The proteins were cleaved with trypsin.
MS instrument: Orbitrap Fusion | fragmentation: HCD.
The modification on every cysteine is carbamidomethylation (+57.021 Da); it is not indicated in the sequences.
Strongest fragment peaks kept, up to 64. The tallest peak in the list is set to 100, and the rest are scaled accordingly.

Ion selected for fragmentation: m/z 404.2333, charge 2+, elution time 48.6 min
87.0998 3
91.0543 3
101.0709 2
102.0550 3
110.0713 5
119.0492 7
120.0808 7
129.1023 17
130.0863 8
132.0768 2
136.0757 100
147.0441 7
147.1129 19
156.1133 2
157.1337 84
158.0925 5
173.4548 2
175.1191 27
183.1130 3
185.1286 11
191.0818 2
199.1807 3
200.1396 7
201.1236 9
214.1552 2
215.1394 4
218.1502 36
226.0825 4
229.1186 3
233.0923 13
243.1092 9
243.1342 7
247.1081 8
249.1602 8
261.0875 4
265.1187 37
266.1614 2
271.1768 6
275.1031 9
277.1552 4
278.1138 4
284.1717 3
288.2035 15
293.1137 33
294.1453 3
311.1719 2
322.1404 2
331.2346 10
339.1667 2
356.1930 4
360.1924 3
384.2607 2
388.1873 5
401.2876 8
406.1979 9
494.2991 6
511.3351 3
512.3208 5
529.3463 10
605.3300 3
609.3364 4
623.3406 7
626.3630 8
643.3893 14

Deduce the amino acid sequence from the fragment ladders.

Charge 2+ and m/z 404.2333 put the neutral mass of the precursor at 806.452 Da.

y ions read from the C-terminal end; the starting point is water plus a proton (19.018):
y1 147.1129: +128.0951 = K
y2 218.1502: +71.0373 = A
y3 331.2346: +113.0844 = L/I
y4 494.2991: +163.0645 = Y
y5 623.3406: +129.0415 = E
Delta mass, final y ion to intact peptide (MH+): 184.12 = maybe A + L/I; order not shown

These singly charged ions give only part of the sequence: <184.12>EYLAK. Each L may be isoleucine.

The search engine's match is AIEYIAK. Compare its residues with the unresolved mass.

- AI: calculated 184.121, observed 184.12
Whole peptide: calculated 806.454 Da, measured 806.452.

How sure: 0.98
Peaks accounted for:
imm E 102.06
y1-H2O 129.10
y1-NH3 130.09
imm Y 136.08
y1 147.11
a2 157.13
b2 185.13
y2-H2O 200.14
y2-NH3 201.12
internal IE-CO 215.14
y2 218.15
internal IE 243.13
internal YI-CO 249.16
internal EY-CO 265.12
internal EY-H2O 275.10
internal YI 277.16
internal EY 293.11
y3 331.23
internal IEY-H2O 388.19
internal IEY 406.20
y4 494.30
y5-H2O 605.33
y5 623.34